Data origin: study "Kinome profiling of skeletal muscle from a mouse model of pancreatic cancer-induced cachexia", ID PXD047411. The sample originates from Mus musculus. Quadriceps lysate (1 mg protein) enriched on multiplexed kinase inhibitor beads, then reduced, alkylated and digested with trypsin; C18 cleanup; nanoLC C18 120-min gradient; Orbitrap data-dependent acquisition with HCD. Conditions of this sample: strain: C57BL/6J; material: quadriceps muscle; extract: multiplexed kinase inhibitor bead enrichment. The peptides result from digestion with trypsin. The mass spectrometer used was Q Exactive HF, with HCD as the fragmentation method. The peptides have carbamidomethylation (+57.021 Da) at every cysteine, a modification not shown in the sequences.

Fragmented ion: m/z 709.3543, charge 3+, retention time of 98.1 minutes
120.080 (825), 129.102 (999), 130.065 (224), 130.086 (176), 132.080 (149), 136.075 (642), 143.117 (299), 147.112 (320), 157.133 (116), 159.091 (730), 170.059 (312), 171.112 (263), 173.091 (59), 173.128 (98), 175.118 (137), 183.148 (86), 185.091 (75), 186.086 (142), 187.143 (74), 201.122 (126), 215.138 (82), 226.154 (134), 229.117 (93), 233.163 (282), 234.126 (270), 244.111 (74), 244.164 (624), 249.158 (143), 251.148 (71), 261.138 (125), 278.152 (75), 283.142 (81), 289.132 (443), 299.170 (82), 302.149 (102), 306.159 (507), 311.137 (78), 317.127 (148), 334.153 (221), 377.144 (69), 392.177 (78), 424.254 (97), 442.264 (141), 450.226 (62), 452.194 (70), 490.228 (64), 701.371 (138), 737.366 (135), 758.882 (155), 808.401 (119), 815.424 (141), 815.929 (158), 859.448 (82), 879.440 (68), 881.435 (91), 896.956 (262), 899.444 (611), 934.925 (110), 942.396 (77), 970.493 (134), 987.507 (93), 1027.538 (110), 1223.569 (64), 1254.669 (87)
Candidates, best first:
* WFYIDFGGLKPSGSEPTPK, 0.99
Modifications: none
Formula: C102H144N22O28
Calculated monoisotopic mass: 2125.0520 Da
Mass error: -5.2 ppm
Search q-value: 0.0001
Neutral mass: 2125.041 Da
Peak annotations:
immonium F	120.080
y1-H2O	129.102
y1-NH3	130.086
immonium Y	136.075
int(GL-CO)	143.117
y1	147.112
immonium W	159.091
int(GL)	171.112
int(PS)	185.091
int(ID-CO)	201.122
y2-H2O	226.154
int(ID)	229.117
y2	244.164
int(FY-CO)	283.142
a2	306.159
int(FY)	311.137
b2	334.153
int(DFGG)	377.144
int(YID)	392.177
y4-H2O	424.254
y4	442.264
y9^2	450.226
y14^2	701.371
y15^2	758.882
y16^2	815.424
y16^2 M+1	815.929
y9-H2O	881.435
y17^2	896.956
y9	899.444
y18^2	970.493
y10	1027.538
y13	1254.669